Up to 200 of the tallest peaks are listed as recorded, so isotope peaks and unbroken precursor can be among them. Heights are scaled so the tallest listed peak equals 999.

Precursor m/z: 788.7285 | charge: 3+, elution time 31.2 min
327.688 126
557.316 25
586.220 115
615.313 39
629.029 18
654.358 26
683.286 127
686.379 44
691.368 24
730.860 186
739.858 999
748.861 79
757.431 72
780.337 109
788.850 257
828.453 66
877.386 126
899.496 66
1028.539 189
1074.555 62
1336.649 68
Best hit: KTAATAAAAAAEPPAPPPPPPPEED
Match confidence: 90%
Lower-ranked matches: none close
Modifications: none | Elemental formula: C105H162N26O36 | Theoretical neutral mass: 2363.1645 Da | Error: -0.4 ppm | Explained intensity: 32% | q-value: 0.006 | Protein: Retinoblastoma-associated protein (RB1, P06400) | Position in protein: 8-32 | Peptide ends: one end was not made by the enzyme | Residues the ladder does not order: K1-A8, P13-P17, P20-D25
Assignments: 615.31 int PPPPPE, 683.29 y(6), 686.38 b(8), 757.43 b(9), 780.34 y(7), 828.45 b(10), 877.39 y(8), 899.50 b(11), 1028.54 b(12), 1336.65 y(13)

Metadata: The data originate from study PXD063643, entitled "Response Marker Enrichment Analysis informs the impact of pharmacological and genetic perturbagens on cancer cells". organism=Homo sapiens. Cleaved with trypsin. The mass spectrometer used for acquisition was Q Exactive.